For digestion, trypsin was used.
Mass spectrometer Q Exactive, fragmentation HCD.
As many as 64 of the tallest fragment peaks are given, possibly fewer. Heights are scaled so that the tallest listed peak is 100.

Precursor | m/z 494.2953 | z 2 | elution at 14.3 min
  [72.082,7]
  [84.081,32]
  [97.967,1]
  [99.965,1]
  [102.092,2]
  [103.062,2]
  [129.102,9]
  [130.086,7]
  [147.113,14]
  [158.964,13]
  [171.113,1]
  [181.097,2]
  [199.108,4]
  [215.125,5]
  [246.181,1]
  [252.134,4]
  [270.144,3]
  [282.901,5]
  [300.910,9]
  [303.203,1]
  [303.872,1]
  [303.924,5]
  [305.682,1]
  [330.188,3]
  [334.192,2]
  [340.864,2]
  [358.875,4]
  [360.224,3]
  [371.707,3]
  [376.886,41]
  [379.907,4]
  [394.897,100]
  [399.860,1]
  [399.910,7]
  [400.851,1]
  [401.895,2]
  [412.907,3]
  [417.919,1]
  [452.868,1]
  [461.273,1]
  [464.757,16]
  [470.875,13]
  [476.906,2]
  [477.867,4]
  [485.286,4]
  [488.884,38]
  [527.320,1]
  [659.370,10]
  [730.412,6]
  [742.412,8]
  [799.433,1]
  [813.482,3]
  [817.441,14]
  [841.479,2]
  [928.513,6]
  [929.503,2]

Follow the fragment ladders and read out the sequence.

The precursor appears at m/z 494.2953 with charge 2+; its neutral mass is 986.576 Da.

y series from the C-terminal end, starting value H2O + H+ (19.018):
y1 147.113: +128.095 = K
y2 246.181: +99.068 = V
y3 303.203: +57.022 = G
y4 360.224: +57.021 = G
y5 461.273: +101.049 = T
y7 659.370: +198.097 = tentatively P + T, order unknown
y8 730.412: +71.042 = A
y9 817.441: +87.029 = S
The gap from the last y ion to the whole peptide (MH+) is 170.14, which corresponds to K(+42.05)

b-ion ladder, read starting at the N-terminus, from a single proton (1.007):
b ion 527.320: +526.313 = a stretch that the mass alone does not identify
b ion 742.412: +215.092 = tentatively N + T, or Q + S, order unknown
b ion 841.479: +99.067 = V
MH+ minus water minus the last b ion: 128.09 = K

Together the steps give K(+42.05)SA<198.097>TGGVK, with each open stretch written as its mass.

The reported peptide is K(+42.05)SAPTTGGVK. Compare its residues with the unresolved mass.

198.097 Da is PT, whose residues add up to 198.100.
Total: 986.576 Da calculated, 986.576 Da from the precursor.

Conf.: probable
What each peak is: {"immonium K-NH3": 84.081, "y9": 817.441, "y1": 147.113, "y7": 659.370, "y1-H2O": 129.102, "b8": 742.412, "y1-NH3": 130.086, "immonium V": 72.082, "y8": 730.412, "parent-H2O(2+)": 485.286, "int. APT-H2O": 252.134, "y4": 360.224, "b8(2+)": 371.707, "int. APT": 270.144, "a9": 813.482, "y7(2+)": 330.188, "b9": 841.479, "b7-H2O(2+)": 334.192, "y2": 246.181, "y5": 461.273, "y9-H2O": 799.433, "b6-H2O(2+)": 305.682, "b5": 527.320, "y3": 303.203}